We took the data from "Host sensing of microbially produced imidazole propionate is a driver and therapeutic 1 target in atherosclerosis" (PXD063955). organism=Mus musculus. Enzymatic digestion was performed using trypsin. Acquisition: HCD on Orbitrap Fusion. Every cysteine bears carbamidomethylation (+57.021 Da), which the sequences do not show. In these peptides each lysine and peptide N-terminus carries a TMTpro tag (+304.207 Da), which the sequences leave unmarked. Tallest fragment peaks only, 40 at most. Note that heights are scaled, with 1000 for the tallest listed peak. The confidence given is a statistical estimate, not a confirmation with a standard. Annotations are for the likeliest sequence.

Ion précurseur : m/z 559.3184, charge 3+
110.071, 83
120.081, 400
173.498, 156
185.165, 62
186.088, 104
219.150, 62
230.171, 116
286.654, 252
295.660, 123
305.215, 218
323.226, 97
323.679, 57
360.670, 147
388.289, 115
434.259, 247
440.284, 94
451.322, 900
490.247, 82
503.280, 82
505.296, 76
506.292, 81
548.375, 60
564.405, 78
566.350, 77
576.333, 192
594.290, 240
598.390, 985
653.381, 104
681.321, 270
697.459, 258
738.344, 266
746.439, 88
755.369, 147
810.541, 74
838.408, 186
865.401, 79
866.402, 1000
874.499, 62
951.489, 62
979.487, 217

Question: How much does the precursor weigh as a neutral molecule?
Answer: With 1.00728 as the proton mass, (m/z − 1.00728) × 3 = 1674.933 Da.

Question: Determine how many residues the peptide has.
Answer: Number of residues: 9.

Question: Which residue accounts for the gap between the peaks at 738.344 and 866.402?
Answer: For a gap of 128.058, the match is glutamine (Q), with residue mass 128.059.

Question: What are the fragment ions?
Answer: y1 = 451.322, y2 = 598.390, y3 = 697.459, y4 = 810.541, b1 = 434.259, b2 = 594.290, b3 = 681.321, b4 = 738.344, b5 = 866.402, b6 = 979.487, a5 = 838.408, a6 = 951.489, internal GQ = 186.088, Imm-F = 120.081, intact tag = 305.215

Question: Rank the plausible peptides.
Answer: ECSGQLVFK, probability 0.99

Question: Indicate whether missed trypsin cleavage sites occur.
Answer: Zero.

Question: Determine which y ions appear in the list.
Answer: y1, y2, y3 and y4.

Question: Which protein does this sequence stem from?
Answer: Poly [ADP-ribose] polymerase 1 (Parp1, P11103), residues 297 to 305.

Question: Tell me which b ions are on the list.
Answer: b1, b2, b3, b4, b5 and b6.